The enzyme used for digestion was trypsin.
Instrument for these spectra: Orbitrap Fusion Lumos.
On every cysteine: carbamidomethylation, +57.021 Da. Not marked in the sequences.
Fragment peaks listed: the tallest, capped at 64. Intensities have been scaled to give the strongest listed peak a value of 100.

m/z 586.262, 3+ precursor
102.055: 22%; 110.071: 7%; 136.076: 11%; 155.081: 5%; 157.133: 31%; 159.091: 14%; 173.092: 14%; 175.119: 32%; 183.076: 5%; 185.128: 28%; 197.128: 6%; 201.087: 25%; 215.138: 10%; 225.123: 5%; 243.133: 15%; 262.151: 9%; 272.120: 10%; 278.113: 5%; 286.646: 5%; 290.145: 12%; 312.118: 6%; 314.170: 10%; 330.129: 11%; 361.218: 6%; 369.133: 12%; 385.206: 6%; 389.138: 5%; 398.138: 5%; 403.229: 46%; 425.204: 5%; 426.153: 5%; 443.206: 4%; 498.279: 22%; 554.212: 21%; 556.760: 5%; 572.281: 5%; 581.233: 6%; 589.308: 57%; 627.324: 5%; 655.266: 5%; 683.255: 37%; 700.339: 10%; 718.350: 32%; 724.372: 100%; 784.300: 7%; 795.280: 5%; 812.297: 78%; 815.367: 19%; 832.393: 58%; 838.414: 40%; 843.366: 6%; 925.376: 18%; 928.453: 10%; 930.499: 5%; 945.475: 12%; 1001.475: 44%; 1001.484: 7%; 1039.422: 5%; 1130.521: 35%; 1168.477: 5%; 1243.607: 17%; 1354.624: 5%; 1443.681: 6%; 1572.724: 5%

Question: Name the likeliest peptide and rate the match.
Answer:
1. CAHGQEELNEWLDR (0.99)

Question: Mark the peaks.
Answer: 175.119 [y1] | 290.145 [y2] | 403.229 [y3] | 589.308 [y4] | 718.350 [y5] | 832.393 [y6] | 945.475 [y7] | 369.133 [b3] | 426.153 [b4] | 554.212 [b5] | 683.255 [b6] | 812.297 [b7] | 925.376 [b8] | 1039.422 [b9] | 572.281 [y4-NH3] | 286.646 [y4-NH3++] | 700.339 [y5-H2O] | 815.367 [y6-NH3] | 928.453 [y7-NH3] | 398.138 [b7-NH3++] | 784.300 [a7] | 215.138 [int. EL-CO] | 225.123 [int. EL-H2O] | 243.133 [int. EL] | 102.055 [imm(E)] | 110.071 [imm(H)] | 159.091 [imm(W)]

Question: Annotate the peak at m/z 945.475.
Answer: The identity of the m/z 945.475 peak is y7: the last 7 residues (LNEWLDR), charge 1+.